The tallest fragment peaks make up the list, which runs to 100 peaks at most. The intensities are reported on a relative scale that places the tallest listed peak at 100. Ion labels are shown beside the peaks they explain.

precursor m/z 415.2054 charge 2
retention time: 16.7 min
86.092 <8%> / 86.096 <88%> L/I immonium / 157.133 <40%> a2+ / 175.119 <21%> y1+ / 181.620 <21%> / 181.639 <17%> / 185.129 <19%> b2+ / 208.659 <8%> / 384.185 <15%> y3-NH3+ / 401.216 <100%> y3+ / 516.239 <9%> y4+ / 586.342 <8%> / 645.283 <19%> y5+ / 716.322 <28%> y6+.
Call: LAEDPER (prob. 99%)
PTMs: none
Molecular formula: C34H56N10O14
Calculated monoisotopic mass: 828.3977 Da
Share of listed intensity explained: 85%
Neutral mass: 828.396 Da
Residues whose order the peaks leave open: P5-E6

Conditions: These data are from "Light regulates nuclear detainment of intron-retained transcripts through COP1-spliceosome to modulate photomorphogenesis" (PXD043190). The sample under study is from Arabidopsis thaliana. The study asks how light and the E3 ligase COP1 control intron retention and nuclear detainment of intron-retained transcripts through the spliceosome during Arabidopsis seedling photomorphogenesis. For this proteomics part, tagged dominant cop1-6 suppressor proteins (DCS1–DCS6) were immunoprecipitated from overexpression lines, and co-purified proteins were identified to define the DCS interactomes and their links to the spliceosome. Sample details: genotype: DCS1 overexpression (YFP tag); treatment: immunoprecipitation bait DCS1 (YFP tag). Cleavage enzyme: trypsin. Spectra were acquired by HCD fragmentation; the instrument was Orbitrap Fusion.